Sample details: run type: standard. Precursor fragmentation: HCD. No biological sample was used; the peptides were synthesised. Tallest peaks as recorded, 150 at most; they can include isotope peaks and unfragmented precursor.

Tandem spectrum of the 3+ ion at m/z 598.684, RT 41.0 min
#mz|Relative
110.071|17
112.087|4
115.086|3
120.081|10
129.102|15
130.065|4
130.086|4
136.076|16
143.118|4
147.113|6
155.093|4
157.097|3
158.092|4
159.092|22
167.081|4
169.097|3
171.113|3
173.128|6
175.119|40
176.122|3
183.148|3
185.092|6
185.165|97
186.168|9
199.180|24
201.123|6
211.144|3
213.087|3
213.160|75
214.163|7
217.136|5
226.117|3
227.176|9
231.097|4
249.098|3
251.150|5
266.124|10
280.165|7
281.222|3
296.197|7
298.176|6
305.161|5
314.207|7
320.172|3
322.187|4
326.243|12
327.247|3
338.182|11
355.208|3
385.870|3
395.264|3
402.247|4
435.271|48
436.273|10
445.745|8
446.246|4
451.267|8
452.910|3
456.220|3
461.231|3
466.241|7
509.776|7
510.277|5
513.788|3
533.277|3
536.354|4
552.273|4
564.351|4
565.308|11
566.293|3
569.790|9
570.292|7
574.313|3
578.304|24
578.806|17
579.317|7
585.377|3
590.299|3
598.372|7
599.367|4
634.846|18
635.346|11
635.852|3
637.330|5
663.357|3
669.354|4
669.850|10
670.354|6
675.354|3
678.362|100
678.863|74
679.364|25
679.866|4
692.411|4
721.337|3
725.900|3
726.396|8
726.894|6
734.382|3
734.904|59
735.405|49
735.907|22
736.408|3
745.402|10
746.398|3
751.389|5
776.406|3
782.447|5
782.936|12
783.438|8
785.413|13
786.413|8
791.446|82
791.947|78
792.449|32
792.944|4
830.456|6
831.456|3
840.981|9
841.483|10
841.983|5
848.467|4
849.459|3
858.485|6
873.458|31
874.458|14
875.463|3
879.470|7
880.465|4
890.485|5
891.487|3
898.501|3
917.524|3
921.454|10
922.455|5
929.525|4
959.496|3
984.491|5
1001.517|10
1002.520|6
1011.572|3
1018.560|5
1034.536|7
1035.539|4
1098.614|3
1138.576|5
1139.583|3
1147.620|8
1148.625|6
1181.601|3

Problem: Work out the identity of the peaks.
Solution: 110.071 [imm(H)] | 112.087 [imm(R-NH3)] | 120.081 [imm(F)] | 158.092 [y1-NH3] | 173.128 [int(IS-CO)] | 175.119 [y1] | 176.122 [y1 M+1] | 185.165 [a2] | 186.168 [a2 M+1] | 199.180 [int(LI-CO)] | 201.123 [int(IS)] | 213.160 [b2] | 214.163 [b2 M+1] | 226.117 [int(QP)] | 227.176 [int(LI)] | 251.150 [int(LH)] | 266.124 [int(HQ)] | 296.197 [int(LIS-H2O)] | 305.161 [y2-NH3] | 314.207 [int(LIS)] | 320.172 [int(SLH-H2O)] | 322.187 [y2] | 326.243 [b3] | 327.247 [b3 M+1] | 338.182 [int(SLH)] | 435.271 [y3] | 436.273 [y3 M+1] | 445.745 [y7 2+] | 446.246 [y7 2+ M+1] | 451.267 [int(ISLH)] | 456.220 [int(PRSD)] | 466.241 [int(SLHQ)] | 509.776 [y8 2+] | 510.277 [y8 2+ M+1] | 533.277 [y4-NH3] | 569.790 [y9-NH3 2+] | 570.292 [y9-NH3 2+ M+1] | 578.304 [y9 2+] | 578.806 [y9 2+ M+1] | 634.846 [y10 2+] | 635.346 [y10 2+ M+1] | 635.852 [y10 2+ M+2] | 637.330 [y5] | 669.354 [y11-H2O 2+] | 669.850 [y11-NH3 2+] | 670.354 [y11-NH3 2+ M+1] | 678.362 [y11 2+] | 678.863 [y11 2+ M+1] | 679.364 [y11 2+ M+2] | 679.866 [y11 2+ M+3] | 725.900 [y12-H2O 2+] | 726.396 [y12-NH3 2+] | 726.894 [y12-NH3 2+ M+1] | 734.904 [y12 2+] | 735.405 [y12 2+ M+1] | 735.907 [y12 2+ M+2] | 736.408 [y12 2+ M+3] | 776.406 [y6-NH3] | 782.447 [y13-H2O 2+] | 782.936 [y13-NH3 2+] | 783.438 [y13-NH3 2+ M+1] | 791.446 [y13 2+] | 791.947 [y13 2+ M+1] | 792.449 [y13 2+ M+2] | 792.944 [y13 2+ M+3] | 840.981 [y14 2+] | 841.483 [y14 2+ M+1] | 841.983 [y14 2+ M+2] | 873.458 [y7-NH3] | 874.458 [y7-NH3 M+1] | 875.463 [y7-NH3 M+2] | 890.485 [y7] | 891.487 [y7 M+1] | 1001.517 [y8-NH3] | 1002.520 [y8-NH3 M+1] | 1138.576 [y9-NH3] | 1139.583 [y9-NH3 M+1]

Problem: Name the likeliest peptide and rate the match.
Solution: LVLISLHQPRSDIFR
Est. probability: 99%

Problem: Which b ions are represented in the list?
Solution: b2 and b3.

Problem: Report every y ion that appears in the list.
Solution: y1, y2, y3, y5, y7, y8, y9, y10, y11, y12, y13 and y14.